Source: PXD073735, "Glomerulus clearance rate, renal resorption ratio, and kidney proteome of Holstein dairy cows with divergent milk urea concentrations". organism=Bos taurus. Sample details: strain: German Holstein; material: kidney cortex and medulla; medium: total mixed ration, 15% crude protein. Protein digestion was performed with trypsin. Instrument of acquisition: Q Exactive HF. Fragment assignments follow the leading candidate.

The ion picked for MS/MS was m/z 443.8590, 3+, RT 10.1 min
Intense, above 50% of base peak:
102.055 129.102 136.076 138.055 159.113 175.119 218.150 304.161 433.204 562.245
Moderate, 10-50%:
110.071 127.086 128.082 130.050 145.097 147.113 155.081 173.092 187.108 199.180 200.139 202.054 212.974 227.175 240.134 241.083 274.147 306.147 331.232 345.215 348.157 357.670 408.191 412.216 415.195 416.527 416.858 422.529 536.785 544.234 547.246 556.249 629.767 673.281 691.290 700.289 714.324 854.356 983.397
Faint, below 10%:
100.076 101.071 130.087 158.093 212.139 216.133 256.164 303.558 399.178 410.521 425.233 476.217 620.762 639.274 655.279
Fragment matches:
y1	175.119
y2	304.161
y3	433.204
y4	562.245
y5	691.290
y6	854.356
y7	983.397
y8²⁺	556.249
y9²⁺	629.767
b4	476.217
b5	639.274
y1-NH3	158.093
y3-H2O	415.195
y4-H2O	544.234
y5-H2O	673.281
y8-H2O²⁺	547.246
y9-H2O²⁺	620.762
b2-CH4SO	155.081
b4-CH4SO	412.216
prec-CH4SO³⁺	422.529
immonium E	102.055
immonium Y	136.076
Candidate peptides:
1. AM[+15.9949]KEYEEEER (confident, 99%)
Protein: Hsp90 co-chaperone Cdc37 (CDC37, Q5EAC6) | Position in protein: 276-285 | Species: Bos taurus | Measured neutral mass: 1328.555 Da | Residues the ladder does not order: none